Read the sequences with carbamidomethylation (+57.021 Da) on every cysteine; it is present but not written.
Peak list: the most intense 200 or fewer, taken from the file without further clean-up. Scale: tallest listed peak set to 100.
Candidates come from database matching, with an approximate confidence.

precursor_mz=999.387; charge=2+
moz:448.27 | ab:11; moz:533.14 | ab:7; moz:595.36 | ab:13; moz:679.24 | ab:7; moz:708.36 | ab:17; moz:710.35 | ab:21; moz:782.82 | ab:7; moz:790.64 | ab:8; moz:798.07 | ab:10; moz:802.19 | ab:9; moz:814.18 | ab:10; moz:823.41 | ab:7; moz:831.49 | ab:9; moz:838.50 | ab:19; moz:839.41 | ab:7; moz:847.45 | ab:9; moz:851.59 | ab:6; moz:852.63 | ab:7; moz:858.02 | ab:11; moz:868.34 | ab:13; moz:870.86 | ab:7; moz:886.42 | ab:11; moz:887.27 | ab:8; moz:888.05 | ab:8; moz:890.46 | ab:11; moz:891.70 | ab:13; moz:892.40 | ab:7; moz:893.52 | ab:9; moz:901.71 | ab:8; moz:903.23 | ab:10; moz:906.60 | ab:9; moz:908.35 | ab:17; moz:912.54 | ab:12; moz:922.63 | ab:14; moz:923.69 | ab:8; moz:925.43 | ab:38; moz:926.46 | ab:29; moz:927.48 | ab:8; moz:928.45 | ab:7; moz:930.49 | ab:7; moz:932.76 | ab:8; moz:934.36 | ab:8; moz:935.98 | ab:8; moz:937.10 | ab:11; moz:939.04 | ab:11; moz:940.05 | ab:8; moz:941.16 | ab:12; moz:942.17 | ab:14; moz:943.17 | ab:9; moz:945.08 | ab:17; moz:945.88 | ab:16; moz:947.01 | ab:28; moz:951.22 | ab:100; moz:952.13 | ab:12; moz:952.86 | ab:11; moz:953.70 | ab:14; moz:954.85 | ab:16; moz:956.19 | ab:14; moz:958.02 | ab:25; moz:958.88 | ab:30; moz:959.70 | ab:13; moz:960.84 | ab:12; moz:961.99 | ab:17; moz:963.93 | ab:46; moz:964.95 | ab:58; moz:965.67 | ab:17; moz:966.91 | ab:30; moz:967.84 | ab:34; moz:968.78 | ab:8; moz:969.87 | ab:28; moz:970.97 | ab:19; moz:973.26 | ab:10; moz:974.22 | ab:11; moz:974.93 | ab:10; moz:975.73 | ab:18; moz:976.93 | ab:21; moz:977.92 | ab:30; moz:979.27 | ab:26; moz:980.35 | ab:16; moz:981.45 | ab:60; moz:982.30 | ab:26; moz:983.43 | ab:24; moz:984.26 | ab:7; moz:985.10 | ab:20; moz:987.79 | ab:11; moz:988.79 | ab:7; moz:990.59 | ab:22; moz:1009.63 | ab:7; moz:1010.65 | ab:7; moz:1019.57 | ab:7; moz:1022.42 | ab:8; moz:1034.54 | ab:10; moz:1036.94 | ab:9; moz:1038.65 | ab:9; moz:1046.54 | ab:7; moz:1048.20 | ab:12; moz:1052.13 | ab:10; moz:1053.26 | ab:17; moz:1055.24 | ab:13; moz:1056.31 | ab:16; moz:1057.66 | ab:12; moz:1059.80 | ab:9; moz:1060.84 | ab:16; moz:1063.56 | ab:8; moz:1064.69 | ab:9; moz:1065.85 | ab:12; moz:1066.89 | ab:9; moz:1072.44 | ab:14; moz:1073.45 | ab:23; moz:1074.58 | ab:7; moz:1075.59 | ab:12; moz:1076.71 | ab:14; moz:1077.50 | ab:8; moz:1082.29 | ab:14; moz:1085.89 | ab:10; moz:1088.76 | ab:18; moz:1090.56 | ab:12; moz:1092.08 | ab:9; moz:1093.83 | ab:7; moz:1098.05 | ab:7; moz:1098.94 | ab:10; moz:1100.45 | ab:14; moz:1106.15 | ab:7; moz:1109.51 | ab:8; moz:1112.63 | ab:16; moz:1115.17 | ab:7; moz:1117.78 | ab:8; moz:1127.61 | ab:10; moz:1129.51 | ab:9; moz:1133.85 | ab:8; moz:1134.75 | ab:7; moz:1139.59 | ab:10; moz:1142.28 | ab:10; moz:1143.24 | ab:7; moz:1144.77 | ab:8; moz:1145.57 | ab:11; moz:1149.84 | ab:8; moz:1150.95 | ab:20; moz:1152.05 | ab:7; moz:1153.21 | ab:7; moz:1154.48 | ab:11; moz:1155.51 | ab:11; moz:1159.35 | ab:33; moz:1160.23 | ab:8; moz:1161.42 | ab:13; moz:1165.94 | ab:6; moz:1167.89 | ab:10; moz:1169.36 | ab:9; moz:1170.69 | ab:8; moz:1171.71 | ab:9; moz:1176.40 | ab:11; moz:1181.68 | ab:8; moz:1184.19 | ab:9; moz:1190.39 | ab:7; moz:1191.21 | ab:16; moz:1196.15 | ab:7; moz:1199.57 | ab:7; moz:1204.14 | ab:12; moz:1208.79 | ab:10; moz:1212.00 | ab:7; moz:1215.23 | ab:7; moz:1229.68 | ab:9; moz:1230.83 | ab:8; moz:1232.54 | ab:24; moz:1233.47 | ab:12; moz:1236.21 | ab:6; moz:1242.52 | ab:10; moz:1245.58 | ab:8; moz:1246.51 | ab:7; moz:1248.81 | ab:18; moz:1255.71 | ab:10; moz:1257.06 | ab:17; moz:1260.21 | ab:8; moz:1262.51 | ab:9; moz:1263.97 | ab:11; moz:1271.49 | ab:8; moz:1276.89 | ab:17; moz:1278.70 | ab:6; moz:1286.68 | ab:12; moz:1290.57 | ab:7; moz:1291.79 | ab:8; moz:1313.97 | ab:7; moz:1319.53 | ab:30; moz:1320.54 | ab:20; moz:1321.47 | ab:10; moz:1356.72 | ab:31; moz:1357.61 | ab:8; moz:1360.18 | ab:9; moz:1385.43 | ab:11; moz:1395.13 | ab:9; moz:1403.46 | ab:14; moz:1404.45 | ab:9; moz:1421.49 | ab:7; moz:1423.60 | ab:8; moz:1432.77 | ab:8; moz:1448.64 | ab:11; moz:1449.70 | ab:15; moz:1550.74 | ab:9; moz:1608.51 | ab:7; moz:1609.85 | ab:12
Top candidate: CGATCESCFSQDFCIR, probability 90%
Mods: only the fixed ones; Theoretical neutral mass: 1996.7536 Da; Share of listed intensity explained: 13%; Protein's organism: Homo sapiens; Precursor neutral mass: 1996.759 Da; Residues whose order the peaks leave open: C1-C5, C14-R16
Explained peaks: 925.43 is y7; 1319.53 is y10; 926.46 is y7 isotope; 1232.54 is y9; 1073.45 is b9; 990.59 is prec-H2O++; 710.35 is y5; 1320.54 is y10 isotope; 838.50 is y6; 1072.44 is y8; 1403.46 is b12; 595.36 is y4; 1233.47 is y9 isotope; 448.27 is y3; 1385.43 is b12-H2O; 1448.64 is y11; 1404.45 is b12 isotope; 1271.49 is b11-NH3; 839.41 is y6 isotope; 1074.58 is b9 isotope; 679.24 is b6

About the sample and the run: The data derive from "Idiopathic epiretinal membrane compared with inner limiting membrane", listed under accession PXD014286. Biological source: Homo sapiens. Experimental condition: material: epiretinal membrane; clinical group: idiopathic epiretinal membrane. Protein cleavage by trypsin. The fragmentation method was CID, and the measurements were made on Orbitrap Fusion. The fragment scans are low resolution (about ±0.5 m/z).